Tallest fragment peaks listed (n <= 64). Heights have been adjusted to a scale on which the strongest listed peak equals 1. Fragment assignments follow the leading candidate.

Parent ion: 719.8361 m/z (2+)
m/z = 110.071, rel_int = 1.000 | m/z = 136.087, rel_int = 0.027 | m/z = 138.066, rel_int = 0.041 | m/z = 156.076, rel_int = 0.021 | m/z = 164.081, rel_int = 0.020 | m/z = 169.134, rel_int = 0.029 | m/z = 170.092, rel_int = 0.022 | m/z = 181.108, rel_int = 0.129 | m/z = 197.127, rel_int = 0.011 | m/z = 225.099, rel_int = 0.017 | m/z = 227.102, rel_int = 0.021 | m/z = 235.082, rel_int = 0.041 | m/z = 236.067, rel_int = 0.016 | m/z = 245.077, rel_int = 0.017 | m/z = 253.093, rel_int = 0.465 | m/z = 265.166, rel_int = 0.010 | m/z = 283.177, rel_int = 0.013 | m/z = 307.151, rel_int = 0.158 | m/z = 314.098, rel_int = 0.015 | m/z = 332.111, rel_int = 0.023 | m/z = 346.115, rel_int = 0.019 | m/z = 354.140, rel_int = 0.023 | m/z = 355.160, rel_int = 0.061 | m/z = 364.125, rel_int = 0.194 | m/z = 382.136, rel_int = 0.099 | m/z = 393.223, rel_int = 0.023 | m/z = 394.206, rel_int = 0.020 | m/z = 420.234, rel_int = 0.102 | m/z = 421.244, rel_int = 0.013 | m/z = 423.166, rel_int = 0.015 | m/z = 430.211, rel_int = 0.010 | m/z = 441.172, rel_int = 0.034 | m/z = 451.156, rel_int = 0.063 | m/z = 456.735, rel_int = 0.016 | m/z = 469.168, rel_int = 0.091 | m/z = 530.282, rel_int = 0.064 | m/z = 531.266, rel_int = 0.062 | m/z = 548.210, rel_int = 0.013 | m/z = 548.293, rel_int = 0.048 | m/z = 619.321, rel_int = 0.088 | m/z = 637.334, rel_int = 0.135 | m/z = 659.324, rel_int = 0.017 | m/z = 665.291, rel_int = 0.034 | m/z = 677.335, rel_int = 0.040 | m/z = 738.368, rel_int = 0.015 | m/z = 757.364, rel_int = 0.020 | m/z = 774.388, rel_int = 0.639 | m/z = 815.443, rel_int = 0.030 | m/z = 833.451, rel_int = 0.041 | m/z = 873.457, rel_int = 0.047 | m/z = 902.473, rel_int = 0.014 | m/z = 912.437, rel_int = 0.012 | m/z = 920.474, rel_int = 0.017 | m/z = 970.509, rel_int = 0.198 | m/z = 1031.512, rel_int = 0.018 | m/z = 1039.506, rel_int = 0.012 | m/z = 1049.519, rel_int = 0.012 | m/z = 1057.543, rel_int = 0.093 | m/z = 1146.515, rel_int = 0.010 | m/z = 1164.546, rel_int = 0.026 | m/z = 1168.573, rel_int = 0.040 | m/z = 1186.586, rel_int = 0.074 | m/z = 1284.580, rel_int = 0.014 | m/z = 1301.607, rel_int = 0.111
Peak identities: no ion series assigned
Putative peptide: unassigned
Precursor neutral mass: 1437.658 Da

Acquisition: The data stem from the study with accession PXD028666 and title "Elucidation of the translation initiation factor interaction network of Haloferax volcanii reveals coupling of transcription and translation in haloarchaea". Taxonomy: Haloferax volcanii. Nickel-chelating Sepharose affinity eluates dialyzed, trypsin digested, C18 desalted; nanoLC on 50 cm C18 column, Orbitrap Velos Pro, data-dependent CID or HCD MS/MS; Proteome Discoverer SEQUEST search. Conditions of this sample: material: cytoplasmic extract, nickel affinity eluate; extract: His6-tag co-affinity isolation, tryptic digest. Digestion enzyme: trypsin. Fragmentation: HCD; instrument: LTQ Orbitrap Velos.